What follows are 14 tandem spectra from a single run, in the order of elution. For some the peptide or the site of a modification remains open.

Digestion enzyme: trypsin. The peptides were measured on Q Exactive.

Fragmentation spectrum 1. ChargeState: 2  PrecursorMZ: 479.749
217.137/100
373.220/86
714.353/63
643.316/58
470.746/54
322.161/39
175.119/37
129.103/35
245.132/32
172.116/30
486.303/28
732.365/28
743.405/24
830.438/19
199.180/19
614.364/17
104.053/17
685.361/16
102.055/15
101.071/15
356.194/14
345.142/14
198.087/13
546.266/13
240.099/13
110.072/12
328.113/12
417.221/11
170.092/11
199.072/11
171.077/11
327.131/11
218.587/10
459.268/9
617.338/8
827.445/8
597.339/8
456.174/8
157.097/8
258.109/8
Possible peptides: {"QSEQLPTR": "90%"}
Calculated monoisotopic mass: 957.4880 Da | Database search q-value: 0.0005
Matched peaks:
101.071  a1
102.055  imm(E)
175.119  y1
198.087  b2-H2O
199.072  b2-NH3
327.131  b3-H2O
328.113  b3-NH3
345.142  b3
356.194  y3-NH3
373.220  y3
456.174  b4-NH3
470.746  precursor-H2O 2+
486.303  y4
597.339  y5-NH3
614.364  y5
743.405  y6
830.438  y7
Probably co-isolated: MIAPENQR [z=2] - b2 245.132, y3 417.221, y4 546.266, y5 643.316, y6 714.353

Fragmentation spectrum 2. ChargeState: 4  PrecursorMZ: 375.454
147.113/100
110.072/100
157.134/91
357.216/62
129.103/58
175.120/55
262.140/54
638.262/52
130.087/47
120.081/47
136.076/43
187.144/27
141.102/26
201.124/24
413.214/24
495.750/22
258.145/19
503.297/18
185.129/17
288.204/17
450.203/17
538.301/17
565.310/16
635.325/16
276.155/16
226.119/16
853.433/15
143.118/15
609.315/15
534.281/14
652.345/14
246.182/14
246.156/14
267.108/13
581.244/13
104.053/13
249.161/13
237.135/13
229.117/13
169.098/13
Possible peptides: {"ALPAGVHGFHVHEK": "99%"}
Calculated monoisotopic mass: 1497.7841 Da | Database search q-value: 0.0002
Matched peaks:
110.072  imm(H)
120.081  imm(F)
129.103  y1-H2O
130.087  y1-NH3
141.102  internal PA-CO
147.113  y1
157.134  a2
169.098  internal PA
185.129  b2
226.119  internal PAG
237.135  internal VH
258.145  y2-H2O
267.108  internal HE
276.155  y2
413.214  y3
495.750  y8 2+
609.315  y11 2+
853.433  y7

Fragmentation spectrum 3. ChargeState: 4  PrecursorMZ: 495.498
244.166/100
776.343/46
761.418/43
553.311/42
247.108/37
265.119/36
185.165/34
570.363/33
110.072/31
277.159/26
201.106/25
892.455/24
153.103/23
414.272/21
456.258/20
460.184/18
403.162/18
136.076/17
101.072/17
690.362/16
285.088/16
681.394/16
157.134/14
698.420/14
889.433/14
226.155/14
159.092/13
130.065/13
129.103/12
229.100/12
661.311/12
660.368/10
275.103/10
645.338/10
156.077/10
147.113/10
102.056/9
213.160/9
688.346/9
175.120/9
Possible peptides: {"IAEDGNPHDLINHPPSPR": "60%", "anything else": "40%"}
Matched peaks:
102.056  imm(E)
110.072  imm(H)
157.134  a2
175.120  y1
277.159  y5 2+
456.258  y4
553.311  y5

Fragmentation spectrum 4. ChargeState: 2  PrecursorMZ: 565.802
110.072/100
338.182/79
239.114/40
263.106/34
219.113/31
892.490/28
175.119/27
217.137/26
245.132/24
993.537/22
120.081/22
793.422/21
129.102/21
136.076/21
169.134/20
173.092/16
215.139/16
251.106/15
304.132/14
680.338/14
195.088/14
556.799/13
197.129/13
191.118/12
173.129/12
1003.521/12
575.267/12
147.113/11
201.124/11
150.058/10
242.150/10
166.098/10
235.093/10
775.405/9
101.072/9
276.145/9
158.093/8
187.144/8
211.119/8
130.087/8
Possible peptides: {"HTVLGGLDYR": "99%"}
Calculated monoisotopic mass: 1129.5880 Da | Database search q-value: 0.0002
Matched peaks:
110.072  imm(H)
136.076  imm(Y)
158.093  y1-NH3
173.129  internal TV-CO
175.119  y1
201.124  internal TV
211.119  a2
239.114  b2
338.182  b3
556.799  precursor-H2O 2+
680.338  y6
775.405  b8-H2O
793.422  b8
892.490  y8
993.537  y9

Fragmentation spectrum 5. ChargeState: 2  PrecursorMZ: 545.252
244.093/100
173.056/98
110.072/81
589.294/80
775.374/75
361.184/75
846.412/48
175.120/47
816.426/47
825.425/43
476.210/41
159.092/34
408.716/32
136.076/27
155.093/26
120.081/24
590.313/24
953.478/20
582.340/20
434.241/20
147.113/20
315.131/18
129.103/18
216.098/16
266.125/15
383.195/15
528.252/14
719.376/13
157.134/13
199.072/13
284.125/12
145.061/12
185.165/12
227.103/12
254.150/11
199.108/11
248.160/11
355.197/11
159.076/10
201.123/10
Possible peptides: {"DGAAWLDGER": "99%"}
Calculated monoisotopic mass: 1088.4887 Da | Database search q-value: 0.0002
Matched peaks:
145.061  a2
159.092  imm(W)
173.056  b2
175.120  y1
216.098  a3
244.093  b3
315.131  b4
361.184  y3
476.210  y4
589.294  y5
775.374  y6
846.412  y7

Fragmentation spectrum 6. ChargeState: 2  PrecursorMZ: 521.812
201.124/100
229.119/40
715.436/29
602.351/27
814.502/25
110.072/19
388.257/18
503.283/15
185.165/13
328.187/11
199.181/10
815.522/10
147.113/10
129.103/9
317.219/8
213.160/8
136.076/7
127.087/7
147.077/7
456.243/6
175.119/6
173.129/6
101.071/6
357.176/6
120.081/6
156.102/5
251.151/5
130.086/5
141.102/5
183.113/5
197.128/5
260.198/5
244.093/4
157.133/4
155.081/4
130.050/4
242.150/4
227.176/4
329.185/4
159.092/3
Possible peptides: {"DIVLVDAGLK": "99%"}
Calculated monoisotopic mass: 1041.6070 Da | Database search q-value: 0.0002
Matched peaks:
129.103  y1-H2O
130.086  y1-NH3
147.113  y1
185.165  internal IV-CO
201.124  a2
213.160  internal IV
229.119  b2
242.150  internal AGL
244.093  internal DAG
260.198  y2
317.219  y3
328.187  b3
357.176  internal DAGL
388.257  y4
503.283  y5
602.351  y6
715.436  y7
814.502  y8

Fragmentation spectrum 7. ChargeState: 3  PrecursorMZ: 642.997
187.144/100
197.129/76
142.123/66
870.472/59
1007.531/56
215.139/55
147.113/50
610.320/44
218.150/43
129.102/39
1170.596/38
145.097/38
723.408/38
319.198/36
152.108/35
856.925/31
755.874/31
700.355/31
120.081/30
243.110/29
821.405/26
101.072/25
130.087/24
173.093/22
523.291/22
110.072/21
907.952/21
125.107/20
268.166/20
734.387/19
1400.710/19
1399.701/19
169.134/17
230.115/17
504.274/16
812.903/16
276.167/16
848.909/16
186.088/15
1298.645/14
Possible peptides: {"LTANQTQYHFLSGFTAK": "99%"}
Calculated monoisotopic mass: 1925.9636 Da | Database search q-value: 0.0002
Matched peaks:
101.072  imm(Q)
110.072  imm(H)
120.081  imm(F)
129.102  y1-H2O
130.087  y1-NH3
145.097  internal TA-CO
147.113  y1
173.093  internal TA
186.088  internal AN
187.144  a2
197.129  b2-H2O
215.139  b2
218.150  y2
230.115  internal QT
243.110  internal NQ
268.166  b3-H2O
319.198  y3
504.274  y9 2+
523.291  y5
610.320  y6
700.355  y12 2+
723.408  y7
755.874  y13-NH3 2+
821.405  y14 2+
856.925  y15 2+
870.472  y8
1007.531  y9
1170.596  y10
1298.645  y11
1399.701  y12
1400.710  y12 isotope

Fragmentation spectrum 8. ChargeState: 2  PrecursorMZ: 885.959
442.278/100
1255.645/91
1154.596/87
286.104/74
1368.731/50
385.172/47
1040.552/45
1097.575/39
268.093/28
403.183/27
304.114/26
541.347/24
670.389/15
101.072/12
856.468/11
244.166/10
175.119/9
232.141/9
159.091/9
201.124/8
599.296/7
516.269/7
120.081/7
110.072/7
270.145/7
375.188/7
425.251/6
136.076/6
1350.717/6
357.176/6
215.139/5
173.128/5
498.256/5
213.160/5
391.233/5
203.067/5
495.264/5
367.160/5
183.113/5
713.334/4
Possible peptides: {"DSTVLTGGPSWEVPLGR": "98%"}
Calculated monoisotopic mass: 1769.8948 Da | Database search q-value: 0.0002
Matched peaks:
159.091  imm(W)
173.128  internal TV-CO
175.119  y1
183.113  internal TV-H2O
201.124  internal TV
203.067  b2
213.160  internal VL
215.139  internal LT
232.141  y2
286.104  b3-H2O
304.114  b3
375.188  a4
385.172  b4-H2O
403.183  b4
425.251  y4-NH3
442.278  y4
498.256  b5-H2O
516.269  b5
541.347  y5
670.389  y6
856.468  y7
1040.552  y9
1097.575  y10
1154.596  y11
1255.645  y12
1350.717  y13-H2O
1368.731  y13

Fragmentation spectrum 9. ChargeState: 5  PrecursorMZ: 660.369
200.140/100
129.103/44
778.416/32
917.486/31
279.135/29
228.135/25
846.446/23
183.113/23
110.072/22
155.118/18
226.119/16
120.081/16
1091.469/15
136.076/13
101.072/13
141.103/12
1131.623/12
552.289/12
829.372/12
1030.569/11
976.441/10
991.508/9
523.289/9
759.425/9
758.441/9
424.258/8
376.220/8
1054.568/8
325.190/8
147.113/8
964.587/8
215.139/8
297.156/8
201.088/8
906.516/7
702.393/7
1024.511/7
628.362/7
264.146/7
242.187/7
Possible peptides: {"NIEALKPQVVVPGHFLPGAAQTLASVHFTQK": "90%"}
Calculated monoisotopic mass: 3296.8034 Da | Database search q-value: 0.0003
Matched peaks:
101.072  imm(Q)
110.072  imm(H)
120.081  imm(F)
129.103  y1-H2O
147.113  y1
200.140  a2
201.088  internal EA
215.139  internal TL
226.119  internal PQ
228.135  b2
242.187  internal LK
297.156  internal PGAA
325.190  internal PQV
376.220  y3
424.258  internal PQVV
523.289  y4
778.416  y15 2+
846.446  y7
917.486  y8
1030.569  y9
1131.623  y10

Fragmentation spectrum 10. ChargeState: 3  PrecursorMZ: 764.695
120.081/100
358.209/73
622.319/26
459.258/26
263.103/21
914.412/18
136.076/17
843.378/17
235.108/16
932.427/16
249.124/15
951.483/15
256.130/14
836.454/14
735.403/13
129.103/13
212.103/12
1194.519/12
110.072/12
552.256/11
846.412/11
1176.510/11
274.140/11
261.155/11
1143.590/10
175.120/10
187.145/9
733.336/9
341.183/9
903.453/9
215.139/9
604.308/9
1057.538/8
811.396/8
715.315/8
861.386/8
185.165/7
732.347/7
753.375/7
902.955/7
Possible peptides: {"EFGVHYQAFDFDTLYTPNK": "99%"}
Calculated monoisotopic mass: 2291.0535 Da | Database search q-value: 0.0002
Matched peaks:
110.072  imm(H)
120.081  imm(F)
129.103  y1-H2O
136.076  imm(Y)
187.145  internal TL-CO
212.103  internal PN
215.139  internal TL
235.108  internal FD-CO
249.124  a2
261.155  y2
263.103  internal FD
341.183  y3-NH3
358.209  y3
459.258  y4
552.256  b5-H2O
604.308  y5-H2O
622.319  y5
715.315  b6-H2O
733.336  b6
735.403  y6
836.454  y7
843.378  b7-H2O
861.386  b7
914.412  b8-H2O
932.427  b8
951.483  y8
1176.510  b10-H2O
1194.519  b10

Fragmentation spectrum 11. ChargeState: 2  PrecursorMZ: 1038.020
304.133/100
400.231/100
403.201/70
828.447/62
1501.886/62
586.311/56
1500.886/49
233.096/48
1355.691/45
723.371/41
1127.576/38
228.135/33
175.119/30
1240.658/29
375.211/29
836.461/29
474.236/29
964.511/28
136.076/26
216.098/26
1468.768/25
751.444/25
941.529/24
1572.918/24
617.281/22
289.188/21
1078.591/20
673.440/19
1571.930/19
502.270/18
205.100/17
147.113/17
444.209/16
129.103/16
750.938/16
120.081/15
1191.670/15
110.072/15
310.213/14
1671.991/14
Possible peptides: {"LNTDYLDLYQLHWPQR": "75%", "LNTDYLDIYQLHWPQR": "25%"}
Matched peaks for the first candidate:
110.072  imm(H)
136.076  imm(Y)
175.119  y1
228.135  b2
400.231  y3
444.209  b4
586.311  y4
723.371  y5
836.461  y6
964.511  y7
1127.576  y8
1240.658  y9
1355.691  y10
1468.768  y11

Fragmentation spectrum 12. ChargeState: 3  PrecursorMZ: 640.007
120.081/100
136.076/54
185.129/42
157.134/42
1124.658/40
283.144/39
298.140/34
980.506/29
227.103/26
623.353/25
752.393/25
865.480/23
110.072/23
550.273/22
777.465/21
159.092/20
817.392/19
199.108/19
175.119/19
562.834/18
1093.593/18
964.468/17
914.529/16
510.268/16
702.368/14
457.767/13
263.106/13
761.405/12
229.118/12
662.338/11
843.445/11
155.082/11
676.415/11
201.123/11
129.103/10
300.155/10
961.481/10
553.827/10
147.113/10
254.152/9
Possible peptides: {"FYPEAWPLHTAFVIAR": "90%"}
Calculated monoisotopic mass: 1916.9937 Da | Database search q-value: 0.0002
Matched peaks:
110.072  imm(H)
120.081  imm(F)
136.076  imm(Y)
157.134  internal IA-CO
159.092  imm(W)
175.119  y1
185.129  internal IA
199.108  internal PE-CO
227.103  internal PE
283.144  a2
298.140  internal PEA
457.767  y8 2+
553.827  y10-H2O 2+
562.834  y10 2+
676.415  y6
777.465  y7
914.529  y8
1124.658  y10

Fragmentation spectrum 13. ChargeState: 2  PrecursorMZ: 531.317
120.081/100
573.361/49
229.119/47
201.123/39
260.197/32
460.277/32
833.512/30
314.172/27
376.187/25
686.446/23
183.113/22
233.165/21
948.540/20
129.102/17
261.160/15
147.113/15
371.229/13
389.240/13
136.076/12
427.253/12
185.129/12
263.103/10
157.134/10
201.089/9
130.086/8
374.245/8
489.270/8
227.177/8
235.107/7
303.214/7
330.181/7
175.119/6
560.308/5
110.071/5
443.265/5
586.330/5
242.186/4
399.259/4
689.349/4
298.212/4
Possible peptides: {"LDFLLAELK": "99%"}
Calculated monoisotopic mass: 1060.6168 Da | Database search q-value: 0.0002
Matched peaks:
120.081  imm(F)
129.102  y1-H2O
130.086  y1-NH3
147.113  y1
157.134  internal LA-CO
185.129  internal LA
201.089  internal AE
201.123  a2
227.177  internal LL
229.119  b2
233.165  internal FL-CO
235.107  internal DF-CO
242.186  y2-H2O
260.197  y2
261.160  internal FL
263.103  internal DF
298.212  internal LLA
314.172  internal LAE
371.229  y3-H2O
374.245  internal FLL
376.187  b3
389.240  y3
427.253  internal LLAE
460.277  y4
489.270  b4
573.361  y5
686.446  y6
833.512  y7
948.540  y8

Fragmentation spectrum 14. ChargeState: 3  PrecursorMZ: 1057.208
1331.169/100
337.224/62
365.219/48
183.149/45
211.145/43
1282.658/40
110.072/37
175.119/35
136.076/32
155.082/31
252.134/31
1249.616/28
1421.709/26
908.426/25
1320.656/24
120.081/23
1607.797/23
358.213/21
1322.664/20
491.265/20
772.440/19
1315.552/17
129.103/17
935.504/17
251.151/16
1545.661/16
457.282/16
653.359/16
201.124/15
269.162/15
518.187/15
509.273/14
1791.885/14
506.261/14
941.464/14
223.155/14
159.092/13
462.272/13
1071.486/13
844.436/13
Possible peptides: {"GSPGPLPPPVDNIHALWTAGEQYGVEQALR": "90%"}
Calculated monoisotopic mass: 3168.5992 Da | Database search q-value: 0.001
Matched peaks:
110.072  imm(H)
136.076  imm(Y)
155.082  internal PG
159.092  imm(W)
175.119  y1
183.149  internal PL-CO
211.145  internal PL
223.155  internal IH-CO
251.151  internal IH
252.134  internal PGP
358.213  y6 2+
365.219  internal PGPL
462.272  internal PGPLP
491.265  b6-H2O
506.261  internal PPPVD
509.273  b6
772.440  y7
935.504  y8
1249.616  y11
1282.658  y23 2+
1320.656  y12
1322.664  y24-NH3 2+
1331.169  y24 2+
1421.709  y13
1607.797  y14
1791.885  y16